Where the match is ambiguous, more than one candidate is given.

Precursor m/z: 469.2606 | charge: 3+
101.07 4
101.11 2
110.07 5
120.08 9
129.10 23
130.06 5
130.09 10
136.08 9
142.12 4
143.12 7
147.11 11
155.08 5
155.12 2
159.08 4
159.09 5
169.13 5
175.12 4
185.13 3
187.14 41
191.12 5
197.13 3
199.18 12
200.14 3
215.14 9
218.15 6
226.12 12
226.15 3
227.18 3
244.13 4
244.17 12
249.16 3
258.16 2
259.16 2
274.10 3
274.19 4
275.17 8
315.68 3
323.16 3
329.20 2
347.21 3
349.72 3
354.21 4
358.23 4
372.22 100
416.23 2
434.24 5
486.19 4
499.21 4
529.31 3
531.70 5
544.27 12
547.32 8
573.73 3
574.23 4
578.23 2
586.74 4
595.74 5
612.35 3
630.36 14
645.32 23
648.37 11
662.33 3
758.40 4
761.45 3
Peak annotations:
  101.11 a_1
  120.08 Imm-F
  129.10 y_1-H2O
  130.09 y_1-NH3
  147.11 y_1
  155.08 internal PG
  159.08 internal TG
  187.14 internal LT-CO
  197.13 internal LT-H2O
  200.14 b_2
  215.14 internal LT
  218.15 y_2
  226.12 internal PGA
  244.13 y_5++
  274.10 internal TGD
  275.17 y_3
  315.68 b_6-H2O++
  323.16 y_7++
  329.20 b_3-H2O
  347.21 b_3
  354.21 y_4-H2O
  372.22 y_4
  416.23 b_4-H2O
  434.24 b_4
  529.31 b_5-H2O
  544.27 y_6
  547.32 b_5
  630.36 b_6-H2O
  645.32 y_7
  648.37 b_6
  758.40 y_8
  761.45 b_7
Interpretation: KAFSLTITGDPGAK
Estimated probability: 99%
PTMs: none | Theoretical neutral mass: 1404.7613 Da | Mass error: -0.9 ppm | Intensity explained: 71% | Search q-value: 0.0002 | Measured neutral mass: 1404.760 Da | Order not shown by the fragments: K1-A2

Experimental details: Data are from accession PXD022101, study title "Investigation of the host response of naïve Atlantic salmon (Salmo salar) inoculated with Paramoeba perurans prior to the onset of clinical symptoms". The sample comes from Salmo salar. Naive Atlantic salmon were challenged with the amoeba Paramoeba perurans, the cause of amoebic gill disease, and gill and serum were sampled from unchallenged controls and at 2, 3, 4, 7, 9, 11 and 14 days post-inoculation (four fish per timepoint). Label-free proteomics compared each timepoint with naive controls to characterise the early host immune response. This deposit holds serum runs only. Conditions of this sample: material: blood serum. Cleaved with trypsin. The measurements used Q Exactive as the mass spectrometer and HCD for fragmentation.